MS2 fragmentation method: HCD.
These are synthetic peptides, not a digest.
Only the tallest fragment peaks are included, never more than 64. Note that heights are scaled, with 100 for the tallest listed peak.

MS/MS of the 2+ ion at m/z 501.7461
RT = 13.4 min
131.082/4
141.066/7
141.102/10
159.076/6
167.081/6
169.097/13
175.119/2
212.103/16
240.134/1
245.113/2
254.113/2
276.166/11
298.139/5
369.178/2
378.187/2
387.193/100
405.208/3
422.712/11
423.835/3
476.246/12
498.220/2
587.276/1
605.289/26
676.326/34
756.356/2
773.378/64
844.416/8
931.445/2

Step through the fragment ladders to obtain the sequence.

Precursor m/z = 501.7461, charge = 2+, neutral mass = 1001.478 Da.

y series, C-terminal residue first, counted from water plus a proton (19.018):
y1 175.119: +156.101 = R
y2 276.166: +101.047 = T
y3 405.208: +129.042 = E
y4 476.246: +71.038 = A
y5 605.289: +129.043 = E
y6 676.326: +71.037 = A
y7 773.378: +97.052 = P
y8 844.416: +71.038 = A
y9 931.445: +87.029 = S
From the final y ion to the whole peptide (MH+): 71.04 = A

Spectrum assigned to ASAPAEAETR (calc. 1001.478 Da).

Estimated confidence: almost certain
What each peak is:
a2	131.08
b2-H2O	141.07
internal AP-CO	141.10
b2	159.08
internal AP	169.10
y1	175.12
b3-H2O	212.10
internal APA	240.13
y2	276.17
internal PAE	298.14
internal APAE	369.18
y7-H2O^2+	378.19
y7^2+	387.19
y3	405.21
y8^2+	422.71
y4	476.25
internal PAEAE	498.22
y5-H2O	587.28
y5	605.29
y6	676.33
y7-NH3	756.36
y7	773.38
y8	844.42
y9	931.45